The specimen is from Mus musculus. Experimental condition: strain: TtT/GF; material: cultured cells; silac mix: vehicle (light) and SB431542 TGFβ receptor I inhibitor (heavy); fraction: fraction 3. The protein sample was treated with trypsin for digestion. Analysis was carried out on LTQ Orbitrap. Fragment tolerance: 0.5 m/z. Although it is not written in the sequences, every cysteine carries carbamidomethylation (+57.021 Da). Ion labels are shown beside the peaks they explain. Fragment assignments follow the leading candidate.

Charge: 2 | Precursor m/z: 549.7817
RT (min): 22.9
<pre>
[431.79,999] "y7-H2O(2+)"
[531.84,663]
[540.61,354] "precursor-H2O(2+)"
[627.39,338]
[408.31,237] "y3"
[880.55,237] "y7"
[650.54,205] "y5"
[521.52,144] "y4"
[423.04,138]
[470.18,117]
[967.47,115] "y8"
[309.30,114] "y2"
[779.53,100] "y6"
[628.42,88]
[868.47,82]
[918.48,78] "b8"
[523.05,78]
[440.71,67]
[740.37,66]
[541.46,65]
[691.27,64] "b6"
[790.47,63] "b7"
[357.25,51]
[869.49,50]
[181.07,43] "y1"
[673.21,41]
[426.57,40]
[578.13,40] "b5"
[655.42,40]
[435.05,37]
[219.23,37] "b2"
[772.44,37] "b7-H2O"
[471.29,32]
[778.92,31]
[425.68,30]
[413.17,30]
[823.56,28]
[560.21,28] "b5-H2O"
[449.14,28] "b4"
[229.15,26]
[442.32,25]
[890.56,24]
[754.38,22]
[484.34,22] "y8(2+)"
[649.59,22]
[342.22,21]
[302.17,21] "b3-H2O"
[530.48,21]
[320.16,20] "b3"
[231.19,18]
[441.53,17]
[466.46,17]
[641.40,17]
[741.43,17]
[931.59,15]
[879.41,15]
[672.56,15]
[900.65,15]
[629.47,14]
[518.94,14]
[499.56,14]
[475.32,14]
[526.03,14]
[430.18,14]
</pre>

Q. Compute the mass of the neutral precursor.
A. 1097.549 Da = 2 × (m/z − 1.00728).

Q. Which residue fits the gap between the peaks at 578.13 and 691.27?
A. The two peaks differ by 113.14; this matches leucine or isoleucine (L/I), residue mass 113.08.

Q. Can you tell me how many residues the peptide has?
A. 9 amino acid residues.

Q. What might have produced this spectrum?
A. MSTEEIVQR(+6.02)
Est. probability: 99%
Not ruled out: -

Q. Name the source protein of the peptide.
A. 26S proteasome regulatory subunit 6A (Psmc3, O88685), residues 39 to 47.